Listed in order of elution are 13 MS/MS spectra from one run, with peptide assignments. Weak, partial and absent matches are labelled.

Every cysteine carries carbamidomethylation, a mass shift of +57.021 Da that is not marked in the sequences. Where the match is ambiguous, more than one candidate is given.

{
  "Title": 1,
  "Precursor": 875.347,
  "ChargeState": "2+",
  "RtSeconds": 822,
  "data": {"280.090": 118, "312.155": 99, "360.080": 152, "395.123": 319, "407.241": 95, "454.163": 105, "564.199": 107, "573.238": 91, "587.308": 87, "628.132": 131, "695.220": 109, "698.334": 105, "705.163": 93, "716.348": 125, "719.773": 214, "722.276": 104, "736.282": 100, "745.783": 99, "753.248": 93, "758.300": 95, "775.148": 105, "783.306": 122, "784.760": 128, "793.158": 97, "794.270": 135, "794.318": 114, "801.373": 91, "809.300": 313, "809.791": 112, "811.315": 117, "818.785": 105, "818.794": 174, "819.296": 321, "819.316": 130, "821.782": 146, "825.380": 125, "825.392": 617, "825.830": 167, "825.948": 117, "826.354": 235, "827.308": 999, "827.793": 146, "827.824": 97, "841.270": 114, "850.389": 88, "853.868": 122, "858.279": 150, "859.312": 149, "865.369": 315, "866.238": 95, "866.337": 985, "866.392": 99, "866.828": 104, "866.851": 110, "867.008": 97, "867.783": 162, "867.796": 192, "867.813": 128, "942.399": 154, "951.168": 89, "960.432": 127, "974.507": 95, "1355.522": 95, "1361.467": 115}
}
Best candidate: EHQGY(ph)SSESSICASK
Match confidence: low, 55%
Matched peaks: 695.220 [b5], 826.354 [prec-98^2], 866.337 [prec-18^2], 866.828 [prec-17^2], 1355.522 [y12]

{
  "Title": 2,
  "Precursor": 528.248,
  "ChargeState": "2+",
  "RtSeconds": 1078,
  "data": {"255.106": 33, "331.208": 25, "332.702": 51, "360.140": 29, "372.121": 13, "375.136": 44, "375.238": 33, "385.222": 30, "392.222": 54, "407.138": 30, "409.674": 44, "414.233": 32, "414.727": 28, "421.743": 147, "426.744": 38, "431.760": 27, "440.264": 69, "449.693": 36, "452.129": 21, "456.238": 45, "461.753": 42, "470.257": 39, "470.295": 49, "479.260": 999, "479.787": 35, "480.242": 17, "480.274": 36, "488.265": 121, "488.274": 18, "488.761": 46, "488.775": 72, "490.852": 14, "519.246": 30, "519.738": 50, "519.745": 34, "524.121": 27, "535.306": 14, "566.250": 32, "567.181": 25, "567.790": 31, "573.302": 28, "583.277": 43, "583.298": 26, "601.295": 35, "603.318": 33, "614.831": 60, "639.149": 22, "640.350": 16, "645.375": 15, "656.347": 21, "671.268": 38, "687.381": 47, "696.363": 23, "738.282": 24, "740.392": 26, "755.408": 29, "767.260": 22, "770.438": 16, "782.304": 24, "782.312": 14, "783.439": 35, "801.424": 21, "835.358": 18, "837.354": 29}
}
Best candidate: DRLS(ph)ETVR
Match confidence: low, 60%
Other contenders: DRLSET(ph)VR (very low, 35%)
The fragments leave the site open.
Matched peaks (best match): 255.106 [b2-17], 375.238 [y3], 385.222 [b3], 421.743 [y7-98^2], 479.260 [prec-98^2], 519.246 [prec-18^2], 519.738 [prec-17^2], 519.745 [prec-18^2 isotope], 573.302 [y5-98], 583.277 [b5-98], 671.268 [y5], 782.312 [b6]

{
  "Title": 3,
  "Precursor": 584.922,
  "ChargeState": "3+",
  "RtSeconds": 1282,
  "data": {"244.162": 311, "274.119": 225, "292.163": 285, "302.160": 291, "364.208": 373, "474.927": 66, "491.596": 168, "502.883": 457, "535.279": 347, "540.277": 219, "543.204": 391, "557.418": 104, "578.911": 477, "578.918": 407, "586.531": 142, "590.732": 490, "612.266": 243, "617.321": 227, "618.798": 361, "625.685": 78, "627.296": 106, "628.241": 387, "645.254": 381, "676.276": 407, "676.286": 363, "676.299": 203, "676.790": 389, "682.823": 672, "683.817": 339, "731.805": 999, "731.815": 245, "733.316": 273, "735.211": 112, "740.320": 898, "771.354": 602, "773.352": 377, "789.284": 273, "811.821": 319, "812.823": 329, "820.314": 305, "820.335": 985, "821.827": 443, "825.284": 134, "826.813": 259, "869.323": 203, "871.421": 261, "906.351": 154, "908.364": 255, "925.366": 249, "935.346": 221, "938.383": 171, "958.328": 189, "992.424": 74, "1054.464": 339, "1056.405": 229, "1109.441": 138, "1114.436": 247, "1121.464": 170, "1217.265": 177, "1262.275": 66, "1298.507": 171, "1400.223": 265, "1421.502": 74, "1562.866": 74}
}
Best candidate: LCQSRPY(ph)ETIT(ph)PK
Match confidence: low, 60%
Other contenders: LCQSRPY(ph)ET(ph)ITPK (very low, 25%)
The fragments leave the site open.
Matched peaks (best match): 244.162 [y2], 274.119 [b2], 578.918 [prec-18^3], 627.296 [b5-18], 676.286 [y10^2], 676.790 [y10^2 isotope], 731.805 [y11-17^2], 740.320 [y11^2], 771.354 [y12-98^2], 811.821 [y12-17^2], 820.335 [y12^2], 1114.436 [b8]

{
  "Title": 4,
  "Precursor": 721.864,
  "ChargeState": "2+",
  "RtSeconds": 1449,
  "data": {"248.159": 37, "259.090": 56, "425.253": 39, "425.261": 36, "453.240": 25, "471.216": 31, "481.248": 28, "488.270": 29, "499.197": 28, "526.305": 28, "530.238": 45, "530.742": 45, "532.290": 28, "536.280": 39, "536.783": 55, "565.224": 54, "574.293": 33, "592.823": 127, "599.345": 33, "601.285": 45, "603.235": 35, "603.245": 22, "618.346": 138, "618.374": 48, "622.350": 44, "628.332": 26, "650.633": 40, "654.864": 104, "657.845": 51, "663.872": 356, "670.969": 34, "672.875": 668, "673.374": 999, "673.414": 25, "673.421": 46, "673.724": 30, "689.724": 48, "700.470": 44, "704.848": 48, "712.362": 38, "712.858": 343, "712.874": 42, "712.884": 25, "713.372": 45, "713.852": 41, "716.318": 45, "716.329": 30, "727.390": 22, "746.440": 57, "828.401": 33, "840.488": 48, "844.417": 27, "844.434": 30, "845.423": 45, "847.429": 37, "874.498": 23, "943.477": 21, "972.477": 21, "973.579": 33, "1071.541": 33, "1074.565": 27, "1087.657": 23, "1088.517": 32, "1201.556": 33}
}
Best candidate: EELVQKLS(ph)STTK
Match confidence: low, 45%
Other contenders: EELVQKLSS(ph)TTK (low, 40%); EELVQKLSST(ph)TK (very low, 10%)
The fragments leave the site open.
Matched peaks (best match): 248.159 [y2], 259.090 [b2], 453.240 [b4-18], 536.280 [y9^2], 592.823 [y10^2], 603.235 [y5], 618.346 [y6-98], 672.875 [prec-98^2], 673.374 [prec-98^2 isotope], 712.858 [prec-18^2], 716.318 [y6], 727.390 [b6], 746.440 [y7-98], 840.488 [b7], 844.417 [y7], 874.498 [y8-98], 972.477 [y8], 973.579 [y9-98], 1071.541 [y9]

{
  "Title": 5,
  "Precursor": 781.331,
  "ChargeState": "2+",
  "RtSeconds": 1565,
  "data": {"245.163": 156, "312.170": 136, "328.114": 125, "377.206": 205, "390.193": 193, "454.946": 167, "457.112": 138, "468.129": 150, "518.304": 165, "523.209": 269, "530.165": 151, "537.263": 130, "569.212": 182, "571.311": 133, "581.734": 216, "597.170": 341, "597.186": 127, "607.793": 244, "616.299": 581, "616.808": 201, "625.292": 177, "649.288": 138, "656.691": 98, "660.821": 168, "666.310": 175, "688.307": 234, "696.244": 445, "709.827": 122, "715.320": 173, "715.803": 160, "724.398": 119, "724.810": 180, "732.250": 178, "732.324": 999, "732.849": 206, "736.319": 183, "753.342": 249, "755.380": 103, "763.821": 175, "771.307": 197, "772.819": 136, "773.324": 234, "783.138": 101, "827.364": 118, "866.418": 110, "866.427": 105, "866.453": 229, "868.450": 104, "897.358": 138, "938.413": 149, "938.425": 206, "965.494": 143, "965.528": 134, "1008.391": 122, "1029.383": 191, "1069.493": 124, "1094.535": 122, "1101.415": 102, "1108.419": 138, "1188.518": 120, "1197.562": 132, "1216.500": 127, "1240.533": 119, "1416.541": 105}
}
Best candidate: Y(ph)SHEVLSEENFK
Match confidence: fairly high, 95%
Other contenders: YS(ph)HEVLSEENFK (very low, 5%)
The fragments leave the site open.
Theoretical neutral mass: 1560.6498 Da
Bond coverage: 7 of 11
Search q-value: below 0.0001
Matched peaks (best match): 468.129 [b3], 537.263 [y4], 597.170 [b4], 607.793 [y10-17^2], 616.299 [y10^2], 649.288 [y5-17], 666.310 [y5], 696.244 [b5], 736.319 [y6-17], 753.342 [y6], 772.819 [prec-17^2], 773.324 [prec-17^2 isotope], 866.427 [y7], 965.494 [y8], 1094.535 [y9]

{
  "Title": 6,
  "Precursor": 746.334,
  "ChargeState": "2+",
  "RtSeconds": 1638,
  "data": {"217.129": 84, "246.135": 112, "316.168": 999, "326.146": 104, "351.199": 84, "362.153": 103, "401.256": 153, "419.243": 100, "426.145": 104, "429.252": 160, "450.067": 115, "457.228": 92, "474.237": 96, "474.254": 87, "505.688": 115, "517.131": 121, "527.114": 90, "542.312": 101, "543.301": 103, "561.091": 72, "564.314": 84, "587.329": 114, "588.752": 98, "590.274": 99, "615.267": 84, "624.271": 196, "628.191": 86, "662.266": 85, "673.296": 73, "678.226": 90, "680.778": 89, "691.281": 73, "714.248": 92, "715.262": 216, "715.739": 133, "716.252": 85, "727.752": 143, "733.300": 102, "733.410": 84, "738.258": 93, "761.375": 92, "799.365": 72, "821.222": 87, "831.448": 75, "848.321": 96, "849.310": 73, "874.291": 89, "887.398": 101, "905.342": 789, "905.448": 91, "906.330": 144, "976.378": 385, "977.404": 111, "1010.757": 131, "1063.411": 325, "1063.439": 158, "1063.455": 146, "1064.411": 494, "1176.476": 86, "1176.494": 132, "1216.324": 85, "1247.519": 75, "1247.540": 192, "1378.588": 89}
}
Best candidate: IMAISAGDAY(ph)ASNK
Match confidence: high, 99%
Theoretical neutral mass: 1490.6476 Da
Bond coverage: 9 of 13
Matched peaks: 316.168 [b3], 401.256 [a4], 429.252 [b4], 587.329 [b6], 588.752 [y11^2], 615.267 [y12-18^2], 624.271 [y12^2], 662.266 [y5], 680.778 [y13-18^2], 716.252 [y6-17], 733.300 [y6], 848.321 [y7], 905.342 [y8], 976.378 [y9], 1063.411 [y10], 1176.494 [y11], 1247.540 [y12], 1378.588 [y13]

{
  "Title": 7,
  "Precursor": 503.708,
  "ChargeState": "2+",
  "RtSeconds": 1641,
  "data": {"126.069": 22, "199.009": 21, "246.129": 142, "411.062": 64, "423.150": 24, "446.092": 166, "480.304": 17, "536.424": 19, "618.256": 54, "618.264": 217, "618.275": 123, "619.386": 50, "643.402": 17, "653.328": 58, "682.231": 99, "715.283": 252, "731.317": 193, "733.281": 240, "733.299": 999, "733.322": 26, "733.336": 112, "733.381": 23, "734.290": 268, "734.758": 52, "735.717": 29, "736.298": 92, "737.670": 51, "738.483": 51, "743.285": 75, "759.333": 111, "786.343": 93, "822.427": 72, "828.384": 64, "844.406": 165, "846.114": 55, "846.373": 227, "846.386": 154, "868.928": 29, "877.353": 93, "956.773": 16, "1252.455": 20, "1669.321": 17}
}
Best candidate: CLDSY(ph)LR
Match confidence: fairly high, 85%
Theoretical neutral mass: 1005.3991 Da
Bond coverage: 3 of 6
Matched peaks: 246.129 [a2], 446.092 [internal DSY(ph)], 618.264 [y4], 715.283 [y5-18], 733.299 [y5], 846.373 [y6]

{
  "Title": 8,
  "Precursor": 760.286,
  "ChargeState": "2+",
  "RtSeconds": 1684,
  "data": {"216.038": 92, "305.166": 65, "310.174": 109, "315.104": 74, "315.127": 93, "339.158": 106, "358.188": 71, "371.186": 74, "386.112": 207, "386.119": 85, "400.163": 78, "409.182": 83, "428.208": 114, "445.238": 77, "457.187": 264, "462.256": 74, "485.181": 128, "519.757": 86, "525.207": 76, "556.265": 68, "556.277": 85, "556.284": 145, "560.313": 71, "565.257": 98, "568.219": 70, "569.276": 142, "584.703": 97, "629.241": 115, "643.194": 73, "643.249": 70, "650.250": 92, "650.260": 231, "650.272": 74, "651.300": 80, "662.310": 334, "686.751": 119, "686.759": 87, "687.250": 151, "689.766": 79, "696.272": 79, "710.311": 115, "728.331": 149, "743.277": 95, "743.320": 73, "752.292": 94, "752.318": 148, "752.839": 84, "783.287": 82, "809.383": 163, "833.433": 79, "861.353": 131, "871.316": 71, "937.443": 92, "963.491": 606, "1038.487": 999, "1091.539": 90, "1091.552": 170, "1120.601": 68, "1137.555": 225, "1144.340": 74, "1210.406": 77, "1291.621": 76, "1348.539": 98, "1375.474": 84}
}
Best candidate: FDHY(ph)LNPY(ph)YK
Match confidence: fairly high, 85%
Theoretical neutral mass: 1518.5622 Da
Bond coverage: 6 of 9
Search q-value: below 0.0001
Matched peaks: 310.174 [y2], 400.163 [b3], 629.241 [y8^2], 643.194 [b4], 650.260 [y4], 686.751 [y9^2], 687.250 [y9^2 isotope], 1210.406 [b8]

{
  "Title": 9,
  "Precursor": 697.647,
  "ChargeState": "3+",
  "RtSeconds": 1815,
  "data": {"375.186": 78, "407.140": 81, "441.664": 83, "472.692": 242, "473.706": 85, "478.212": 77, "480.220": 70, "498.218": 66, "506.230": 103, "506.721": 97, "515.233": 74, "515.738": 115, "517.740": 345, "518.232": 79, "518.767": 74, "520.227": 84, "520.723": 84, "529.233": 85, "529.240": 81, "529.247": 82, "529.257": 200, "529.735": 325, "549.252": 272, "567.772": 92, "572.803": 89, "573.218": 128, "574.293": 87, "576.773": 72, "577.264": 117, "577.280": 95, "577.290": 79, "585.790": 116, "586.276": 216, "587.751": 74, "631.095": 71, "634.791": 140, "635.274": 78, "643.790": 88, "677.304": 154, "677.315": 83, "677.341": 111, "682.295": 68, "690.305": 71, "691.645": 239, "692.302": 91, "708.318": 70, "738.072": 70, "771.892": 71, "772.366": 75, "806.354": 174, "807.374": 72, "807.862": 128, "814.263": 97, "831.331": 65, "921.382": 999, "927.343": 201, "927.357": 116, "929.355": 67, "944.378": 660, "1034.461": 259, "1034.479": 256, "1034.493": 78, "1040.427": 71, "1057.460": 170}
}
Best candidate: QDTKY(ph)DLILDEQAEDSK
Match confidence: fairly high, 90%
Theoretical neutral mass: 2089.9093 Da
Bond coverage: 7 of 16
Matched peaks: 407.140 [b6-18^2], 472.692 [b7^2], 478.212 [y4], 517.740 [y9^2], 520.227 [b8-18^2], 520.723 [b8-17^2], 529.233 [b8^2], 549.252 [y5], 576.773 [b9-18^2], 577.264 [b9-17^2], 677.315 [y6], 691.645 [prec-18^3], 806.354 [y7], 814.263 [b6-17], 921.382 [y8], 927.343 [b7-17], 944.378 [b7], 1034.461 [y9], 1040.427 [b8-17], 1057.460 [b8]

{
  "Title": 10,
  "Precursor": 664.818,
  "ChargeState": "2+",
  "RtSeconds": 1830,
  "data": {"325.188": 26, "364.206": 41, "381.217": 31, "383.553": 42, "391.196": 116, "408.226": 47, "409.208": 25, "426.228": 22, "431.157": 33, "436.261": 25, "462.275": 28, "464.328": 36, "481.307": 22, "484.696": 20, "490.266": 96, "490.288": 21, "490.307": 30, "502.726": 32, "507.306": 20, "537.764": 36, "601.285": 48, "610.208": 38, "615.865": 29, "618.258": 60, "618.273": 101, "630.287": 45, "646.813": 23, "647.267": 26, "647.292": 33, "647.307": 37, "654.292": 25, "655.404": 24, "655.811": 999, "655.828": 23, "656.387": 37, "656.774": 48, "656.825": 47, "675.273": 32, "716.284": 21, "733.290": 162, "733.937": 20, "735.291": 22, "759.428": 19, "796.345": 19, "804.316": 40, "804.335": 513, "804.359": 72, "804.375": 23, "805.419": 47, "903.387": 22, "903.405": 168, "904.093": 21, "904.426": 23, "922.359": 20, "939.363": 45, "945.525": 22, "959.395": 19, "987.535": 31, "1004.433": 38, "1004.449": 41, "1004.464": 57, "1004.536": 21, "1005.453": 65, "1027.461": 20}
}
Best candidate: QPVTVADY(ph)ISR
Match confidence: fairly high, 90%
Other contenders: QPVTVADYIS(ph)R (very low, 10%)
The fragments leave the site open.
Theoretical neutral mass: 1327.6173 Da
Bond coverage: 5 of 10
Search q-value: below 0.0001
Matched peaks (best match): 325.188 [b3], 408.226 [b4-18], 409.208 [b4-17], 426.228 [b4], 502.726 [y8^2], 618.258 [y4], 655.811 [prec-18^2], 733.290 [y5], 804.335 [y6], 903.405 [y7], 1004.449 [y8]

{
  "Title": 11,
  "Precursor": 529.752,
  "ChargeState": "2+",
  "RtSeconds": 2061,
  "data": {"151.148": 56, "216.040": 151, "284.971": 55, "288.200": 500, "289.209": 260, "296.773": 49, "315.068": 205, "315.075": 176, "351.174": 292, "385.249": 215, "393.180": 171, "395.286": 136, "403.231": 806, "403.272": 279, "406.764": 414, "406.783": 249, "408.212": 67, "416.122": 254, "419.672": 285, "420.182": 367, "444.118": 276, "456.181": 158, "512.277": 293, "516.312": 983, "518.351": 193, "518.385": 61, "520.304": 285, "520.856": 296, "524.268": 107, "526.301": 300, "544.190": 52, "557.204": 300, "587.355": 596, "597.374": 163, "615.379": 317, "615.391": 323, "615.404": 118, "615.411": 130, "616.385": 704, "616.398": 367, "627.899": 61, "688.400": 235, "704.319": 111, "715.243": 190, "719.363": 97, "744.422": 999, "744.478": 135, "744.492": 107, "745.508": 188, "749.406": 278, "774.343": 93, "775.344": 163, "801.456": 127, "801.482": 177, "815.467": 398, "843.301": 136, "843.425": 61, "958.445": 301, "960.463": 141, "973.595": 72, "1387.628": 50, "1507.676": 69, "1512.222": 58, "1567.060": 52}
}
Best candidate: Y(ph)AEVLDLR
Match confidence: high, 99%
Theoretical neutral mass: 1057.4845 Da
Bond coverage: 6 of 7
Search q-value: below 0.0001
Matched peaks: 216.040 [a1], 288.200 [y2], 315.075 [b2], 403.231 [y3], 416.122 [a3], 444.118 [b3], 516.312 [y4], 597.374 [y5-18], 615.379 [y5], 744.422 [y6], 815.467 [y7]

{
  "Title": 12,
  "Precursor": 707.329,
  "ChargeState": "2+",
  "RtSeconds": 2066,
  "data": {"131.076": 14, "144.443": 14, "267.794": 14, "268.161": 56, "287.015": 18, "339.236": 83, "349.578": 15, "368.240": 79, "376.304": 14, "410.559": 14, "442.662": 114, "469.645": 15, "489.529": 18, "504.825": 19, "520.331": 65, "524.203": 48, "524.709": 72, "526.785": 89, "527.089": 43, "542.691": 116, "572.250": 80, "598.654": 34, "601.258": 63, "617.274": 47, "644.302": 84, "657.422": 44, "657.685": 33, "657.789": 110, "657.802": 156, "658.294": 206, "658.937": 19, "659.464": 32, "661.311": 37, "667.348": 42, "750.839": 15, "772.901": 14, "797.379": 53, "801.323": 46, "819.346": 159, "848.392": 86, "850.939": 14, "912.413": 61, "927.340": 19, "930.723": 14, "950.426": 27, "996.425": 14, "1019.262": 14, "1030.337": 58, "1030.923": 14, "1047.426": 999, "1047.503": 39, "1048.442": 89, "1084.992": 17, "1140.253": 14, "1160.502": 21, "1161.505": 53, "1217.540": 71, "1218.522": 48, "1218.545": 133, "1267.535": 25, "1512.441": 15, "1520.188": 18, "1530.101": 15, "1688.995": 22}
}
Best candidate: VPGLPMSDQY(ph)VK
Match confidence: high, 99%
Theoretical neutral mass: 1412.6411 Da
Bond coverage: 6 of 11
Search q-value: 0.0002
Matched peaks: 572.250 [y9-17^2], 617.274 [y4], 657.789 [y11^2], 797.379 [b8], 801.323 [y6-18], 1047.426 [y8], 1160.502 [y9], 1217.540 [y10], 1267.535 [b11]

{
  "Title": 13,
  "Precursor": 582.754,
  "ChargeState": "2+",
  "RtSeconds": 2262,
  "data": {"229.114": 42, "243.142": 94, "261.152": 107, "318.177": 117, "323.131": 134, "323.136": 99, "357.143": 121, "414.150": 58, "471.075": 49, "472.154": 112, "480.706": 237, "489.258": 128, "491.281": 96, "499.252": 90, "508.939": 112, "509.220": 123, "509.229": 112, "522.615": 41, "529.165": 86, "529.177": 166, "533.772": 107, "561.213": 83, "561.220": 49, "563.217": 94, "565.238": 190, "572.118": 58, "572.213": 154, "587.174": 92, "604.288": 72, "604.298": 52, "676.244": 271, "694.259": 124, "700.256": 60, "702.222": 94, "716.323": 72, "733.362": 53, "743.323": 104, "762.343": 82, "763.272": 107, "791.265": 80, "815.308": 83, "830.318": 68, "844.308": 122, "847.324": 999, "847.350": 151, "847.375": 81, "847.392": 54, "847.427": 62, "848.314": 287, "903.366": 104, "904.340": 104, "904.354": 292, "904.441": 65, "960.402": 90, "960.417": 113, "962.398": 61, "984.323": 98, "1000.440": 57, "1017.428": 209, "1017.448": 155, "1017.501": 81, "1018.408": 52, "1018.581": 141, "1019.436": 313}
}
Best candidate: FGIY(ph)DIDNK
Match confidence: high, 99%
Theoretical neutral mass: 1163.4900 Da
Bond coverage: 7 of 8
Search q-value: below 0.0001
Matched peaks: 261.152 [y2], 318.177 [b3], 480.706 [y7^2], 489.258 [y4], 509.220 [y8^2], 533.772 [prec-98^2], 561.213 [b4], 587.174 [internal Y(ph)DID], 604.298 [y5], 676.244 [b5], 847.324 [y6], 904.354 [b7], 960.402 [y7], 1017.428 [y8], 1018.408 [b8]

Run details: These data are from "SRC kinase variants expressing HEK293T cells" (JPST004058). The biological source of the sample is Homo sapiens. Conditions of this sample: strain: HEK293T; material: cell lysate; extract: TiO2 phosphopeptide enrichment. Cleaved with trypsin.